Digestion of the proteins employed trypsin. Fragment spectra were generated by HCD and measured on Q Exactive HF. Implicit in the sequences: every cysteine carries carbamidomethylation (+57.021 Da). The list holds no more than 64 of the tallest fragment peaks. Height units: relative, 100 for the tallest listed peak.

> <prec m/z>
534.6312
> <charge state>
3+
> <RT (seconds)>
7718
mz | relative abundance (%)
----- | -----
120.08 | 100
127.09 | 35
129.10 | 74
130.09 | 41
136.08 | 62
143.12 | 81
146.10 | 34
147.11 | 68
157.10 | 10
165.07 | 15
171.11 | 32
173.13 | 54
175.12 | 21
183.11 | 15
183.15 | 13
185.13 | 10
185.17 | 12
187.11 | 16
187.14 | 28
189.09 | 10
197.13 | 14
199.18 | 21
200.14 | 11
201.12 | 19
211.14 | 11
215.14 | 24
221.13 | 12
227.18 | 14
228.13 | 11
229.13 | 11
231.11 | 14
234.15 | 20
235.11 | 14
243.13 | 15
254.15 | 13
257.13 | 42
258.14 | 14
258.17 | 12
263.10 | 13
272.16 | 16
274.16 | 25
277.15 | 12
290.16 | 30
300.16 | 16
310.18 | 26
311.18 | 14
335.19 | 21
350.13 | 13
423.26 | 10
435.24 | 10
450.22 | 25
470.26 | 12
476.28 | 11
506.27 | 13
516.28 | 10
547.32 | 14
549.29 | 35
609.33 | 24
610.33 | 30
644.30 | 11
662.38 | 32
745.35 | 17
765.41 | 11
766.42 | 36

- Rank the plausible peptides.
  GITLQANELLVDTSK
Probability: 0.99

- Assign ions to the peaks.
  - y1-H2O, 129.10
- y1-NH3, 130.09
- a2, 143.12
- y1, 147.11
- b2, 171.11
- y2, 234.15
- b3-H2O, 254.15
- b3, 272.16
- y3, 335.19
- y4, 450.22
- y5, 549.29
- y11²⁺, 609.33
- y6, 662.38

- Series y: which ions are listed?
  y1, y2, y3, y4, y5, y6 and y11.

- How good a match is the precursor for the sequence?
  Theory gives m/z 534.6297; the error is then +2.8 ppm.